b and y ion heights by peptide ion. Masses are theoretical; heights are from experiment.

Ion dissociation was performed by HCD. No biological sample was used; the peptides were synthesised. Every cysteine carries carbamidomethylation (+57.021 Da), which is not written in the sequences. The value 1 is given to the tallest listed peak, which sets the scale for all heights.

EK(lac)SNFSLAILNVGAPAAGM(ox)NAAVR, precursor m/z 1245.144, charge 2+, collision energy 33
<peaks>
175.119	0.610 = y1
274.187	0.110 = y2
330.166	0.339 = b2
345.224	0.176 = y3
416.262	0.162 = y4
417.198	0.156 = b3
530.305	0.142 = y5
678.309	0.243 = b5
734.361	0.155 = y7
765.341	0.076 = b6
805.398	0.159 = y8
878.425	0.096 = b7
949.463	0.199 = b8
973.488	0.870 = y10
1044.526	0.320 = y11
1062.547	0.121 = b9
1101.547	1.000 = y12
1200.615	0.290 = y13
1314.658	0.395 = y14
1427.742	0.554 = y15
1540.826	0.174 = y16
1611.864	0.215 = y17
</peaks>

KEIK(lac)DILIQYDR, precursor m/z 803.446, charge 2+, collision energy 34
<peaks>
175.119	1.000 = y1
258.145	0.277 = b2
371.229	0.249 = b3
581.268	0.223 = y4
686.372	0.184 = b5
694.352	0.352 = y5
807.436	0.302 = y6
920.520	0.308 = y7
1035.547	0.681 = y8
1235.663	0.238 = y9
1348.747	0.448 = y10
1477.790	0.171 = y11
</peaks>

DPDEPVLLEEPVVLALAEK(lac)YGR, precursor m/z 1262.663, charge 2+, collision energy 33
<peaks>
175.119	0.129 = y1
213.087	0.166 = b2
232.140	0.041 = y2
328.114	0.289 = b3
395.204	0.045 = y3
457.157	0.347 = b4
554.209	0.152 = b5
595.320	0.144 = y4
653.278	0.177 = b6
724.362	0.056 = y5
766.362	0.186 = b7
795.400	0.107 = y6
879.446	0.082 = b8
908.484	0.098 = y7
979.521	0.164 = y8
1008.488	0.039 = b9
1092.605	0.183 = y9
1137.531	0.037 = b10
1191.673	0.101 = y10
1290.742	0.039 = y11
1387.794	1.000 = y12
1516.837	0.344 = y13
1645.880	0.474 = y14
1758.964	0.324 = y15
1872.048	0.152 = y16
1971.116	0.039 = y17
</peaks>

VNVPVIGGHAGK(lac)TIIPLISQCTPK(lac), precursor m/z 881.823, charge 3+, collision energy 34
<peaks>
110.071	0.051 = y1^2
214.119	1.000 = b2
313.187	0.133 = b3
410.240	0.015 = b4
509.308	0.015 = b5
651.862	0.013 = b13^2
671.376	0.015 = y11^2
944.531	0.017 = b10
1114.117	0.127 = b21^2
1201.669	0.019 = b12
1302.716	0.036 = b13
1341.745	0.036 = y11
1415.801	0.032 = b14
1528.885	0.027 = b15
</peaks>

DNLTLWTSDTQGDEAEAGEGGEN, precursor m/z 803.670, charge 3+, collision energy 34
<peaks>
133.061	1.000 = y1
230.077	0.833 = b2
262.103	0.104 = y2
319.125	0.085 = y3
343.161	0.376 = b3
376.146	0.342 = y4
444.209	0.437 = b4
505.189	0.075 = y5
557.293	0.157 = b5
562.210	0.180 = y6
633.247	0.270 = y7
743.372	0.170 = b6
844.420	0.088 = b7
</peaks>

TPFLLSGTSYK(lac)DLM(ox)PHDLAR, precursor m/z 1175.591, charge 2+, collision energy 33
<peaks>
175.119	0.207 = y1
199.108	0.235 = b2
246.156	0.071 = y2
346.176	1.000 = b3
359.240	0.334 = y3
459.260	0.624 = b4
474.267	0.200 = y4
572.344	0.148 = b5
611.326	0.069 = y5
659.376	0.041 = b6
708.379	0.882 = y6
716.398	0.026 = b7
817.445	0.027 = b8
855.414	0.103 = y7
968.498	0.158 = y8
1083.525	0.112 = y9
1283.641	0.100 = y10
1382.684	0.194 = b12
1446.705	0.067 = y11
1495.768	0.024 = b13
1533.737	0.130 = y12
1634.784	0.040 = y13
1691.806	0.118 = y14
1778.838	0.154 = y15
1891.922	0.062 = y16
</peaks>

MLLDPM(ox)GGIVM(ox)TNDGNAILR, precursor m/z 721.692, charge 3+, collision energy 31
<peaks>
175.119	0.344 = y1
245.132	1.000 = b2
288.203	0.310 = y2
293.687	0.013 = y5^2
358.216	0.092 = b3
401.287	0.106 = y3
570.296	0.017 = b5
586.367	0.035 = y5
610.309	0.031 = y11^2
643.389	0.318 = y6
717.331	0.104 = b6
758.416	0.438 = y7
774.352	0.034 = b7
797.390	0.044 = y15^2
831.374	0.187 = b8
845.916	0.223 = y16^2
872.458	0.259 = y8
903.430	0.012 = y17^2
944.458	0.284 = b9
973.506	0.594 = y9
1120.542	0.103 = y10
1190.562	0.060 = b11
1219.610	0.072 = y11
1446.737	0.009 = y14
</peaks>

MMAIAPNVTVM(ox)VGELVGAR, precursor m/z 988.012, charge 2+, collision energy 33
<peaks>
175.119	0.119 = y1
263.088	0.494 = b2
303.178	0.146 = y3
334.125	1.000 = b3
402.246	0.063 = y4
447.209	0.088 = b4
515.330	0.069 = y5
518.247	0.025 = b5
644.373	0.024 = y6
701.394	0.210 = y7
729.393	0.065 = y14^2
764.911	0.038 = y15^2
800.462	0.131 = y8
947.498	0.199 = y9
1046.566	0.141 = y10
1147.614	0.321 = y11
1246.682	0.095 = y12
1360.725	0.039 = y13
1457.778	0.743 = y14
1528.815	0.211 = y15
1641.899	0.035 = y16
</peaks>

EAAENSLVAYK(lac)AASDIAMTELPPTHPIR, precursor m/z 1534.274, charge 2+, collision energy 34
<peaks>
175.119	0.198 = y1
385.256	0.209 = y3
720.415	0.117 = y6
817.468	1.000 = y7
1059.595	0.143 = y9
1291.683	0.166 = y11
1748.900	0.149 = y16
</peaks>

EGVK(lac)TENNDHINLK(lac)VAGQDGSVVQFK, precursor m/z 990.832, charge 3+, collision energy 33
<peaks>
147.113	0.386 = y1
187.071	0.648 = b2
286.140	0.157 = b3
294.181	0.777 = y2
422.240	0.630 = y3
486.256	0.182 = b4
521.308	0.945 = y4
620.377	0.133 = y5
707.409	0.105 = y6
764.430	0.781 = y7
879.457	0.464 = y8
1007.516	0.128 = y9
1064.537	0.786 = y10
1132.543	0.099 = b20^2
1135.574	1.000 = y11
1196.518	0.143 = b10
1225.593	0.078 = b22^2
1234.643	0.568 = y12
1309.602	0.133 = b11
1423.645	0.156 = b12
1434.759	0.132 = y13
1536.729	0.406 = b13
1661.886	0.071 = y15
</peaks>

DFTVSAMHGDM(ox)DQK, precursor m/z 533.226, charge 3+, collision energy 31
<peaks>
138.089	0.004 = y2^2
147.113	0.376 = y1
263.103	0.792 = b2
275.171	0.763 = y2
364.150	0.211 = b3
390.198	0.040 = y3
423.674	0.301 = y7^2
489.194	0.238 = y8^2
524.713	0.084 = y9^2
537.234	0.237 = y4
568.229	1.000 = y10^2
604.739	0.033 = b11^2
617.763	0.452 = y11^2
621.288	0.007 = b6
652.261	0.065 = y5
668.287	0.720 = y12^2
709.282	0.452 = y6
741.821	0.012 = y13^2
846.341	0.444 = y7
977.382	0.157 = y8
1048.419	0.072 = y9
1135.451	0.254 = y10
</peaks>